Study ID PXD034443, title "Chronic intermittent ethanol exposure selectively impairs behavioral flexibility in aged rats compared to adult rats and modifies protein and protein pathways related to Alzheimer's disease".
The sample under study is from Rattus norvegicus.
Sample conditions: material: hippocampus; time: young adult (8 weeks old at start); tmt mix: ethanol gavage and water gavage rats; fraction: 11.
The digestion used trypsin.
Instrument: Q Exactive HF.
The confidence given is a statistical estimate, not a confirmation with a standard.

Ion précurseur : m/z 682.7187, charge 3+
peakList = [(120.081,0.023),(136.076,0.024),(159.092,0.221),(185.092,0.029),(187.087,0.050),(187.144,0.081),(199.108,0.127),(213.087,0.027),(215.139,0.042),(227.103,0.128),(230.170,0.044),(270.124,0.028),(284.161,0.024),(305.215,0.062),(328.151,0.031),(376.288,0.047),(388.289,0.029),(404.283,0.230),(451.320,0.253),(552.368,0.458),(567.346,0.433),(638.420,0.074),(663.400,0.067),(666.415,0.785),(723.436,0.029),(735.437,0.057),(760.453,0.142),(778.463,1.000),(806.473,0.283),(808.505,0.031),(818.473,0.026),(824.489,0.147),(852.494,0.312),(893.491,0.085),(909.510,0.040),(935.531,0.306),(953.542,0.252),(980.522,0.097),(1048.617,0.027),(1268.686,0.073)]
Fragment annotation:
* 451.320 = y1 +K(tmtpro)
* 552.368 = y2 +T
* 778.463 = y4 +PE
* 893.491 = y5 +D
* 980.522 = y6 +S
* 404.283 = b1 +(tmtpro)-V
* 567.346 = b2 +Y
* 666.415 = b3 +V
* 852.494 = b4 +W
* 953.542 = b5 +T
* 1268.686 = b8 +LSD
* 663.400 = y3-H2O
* 760.453 = y4-H2O
* 935.531 = b5-H2O
* 1048.617 = b6-H2O
* 376.288 = a1
* 638.420 = a3
* 185.092 = internal-DP-CO
* 187.144 = internal-TL-CO
* 199.108 = internal-PE-CO
* 213.087 = internal-DP
* 215.139 = internal-TL
* 227.103 = internal-PE
* 328.151 = internal-PET
* 136.076 = Y immonium
* 159.092 = W immonium
* 305.215 = whole tag
Top candidate: (tmtpro)-VYVWTLSDPETK(tmtpro)
Chance of being right: 99%
Other candidates: none in contention
PTMs: a TMTpro tag on the N-terminus and a TMTpro tag on K12
Chemical formula: C83[13C]14H150N16[15N]4O27
Mass error: +0.6 ppm
Bond coverage: 10 of 11
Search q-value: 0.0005
From protein: WD repeat-containing protein 1 (Wdr1, Q5RKI0)
Residues: 556-567
Measured neutral mass: 2045.134 Da
Termini: one end was not made by the enzyme
Residues whose order the peaks leave open: P9-E10